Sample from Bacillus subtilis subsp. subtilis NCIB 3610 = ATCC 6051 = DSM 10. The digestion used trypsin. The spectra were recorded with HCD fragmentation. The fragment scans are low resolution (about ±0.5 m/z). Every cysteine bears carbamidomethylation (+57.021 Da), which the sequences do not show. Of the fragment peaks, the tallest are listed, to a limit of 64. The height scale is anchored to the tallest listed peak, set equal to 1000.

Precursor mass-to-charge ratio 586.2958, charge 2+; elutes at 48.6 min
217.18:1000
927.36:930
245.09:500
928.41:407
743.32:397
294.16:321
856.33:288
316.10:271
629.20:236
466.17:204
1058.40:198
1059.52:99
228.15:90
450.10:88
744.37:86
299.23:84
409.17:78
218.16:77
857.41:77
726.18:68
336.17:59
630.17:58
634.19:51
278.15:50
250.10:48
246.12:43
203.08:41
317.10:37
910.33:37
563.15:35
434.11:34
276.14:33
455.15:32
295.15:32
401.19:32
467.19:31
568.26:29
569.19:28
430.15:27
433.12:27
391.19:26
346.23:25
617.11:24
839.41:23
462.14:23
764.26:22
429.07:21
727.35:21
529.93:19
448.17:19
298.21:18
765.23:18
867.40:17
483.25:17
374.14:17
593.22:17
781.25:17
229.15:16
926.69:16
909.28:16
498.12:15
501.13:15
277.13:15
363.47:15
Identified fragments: y2 = 294.16 | y3 = 409.17 | y4 = 466.17 | y5 = 629.20 | y6 = 743.32 | y7 = 856.33 | y8 = 927.36 | y9 = 1058.40 | b2 = 245.09 | b3 = 316.10 | y2-18 = 276.14 | y3-18 = 391.19 | y6-17 = 726.18 | y7-17 = 839.41 | y8-17 = 910.33 | a2 = 217.18 | a4 = 401.19 | y4 M+1 = 467.19 | y5 M+1 = 630.17 | y6-17 M+1 = 727.35 | y6 M+1 = 744.37 | y7 M+1 = 857.41 | y8 M+1 = 928.41 | y9 M+1 = 1059.52
Likeliest peptide: LMALNYGDFK, probability 0.99
Molecular formula: C54H82N12O15S
Calculated mass: 1170.5743 Da
Precursor error: +2.3 ppm
Matched intensity: 81%
Backbone bonds with an ion: 8 of 9
Organism: Bacillus subtilis
Observed mass: 1170.577 Da
Order taken from the database: F9-K10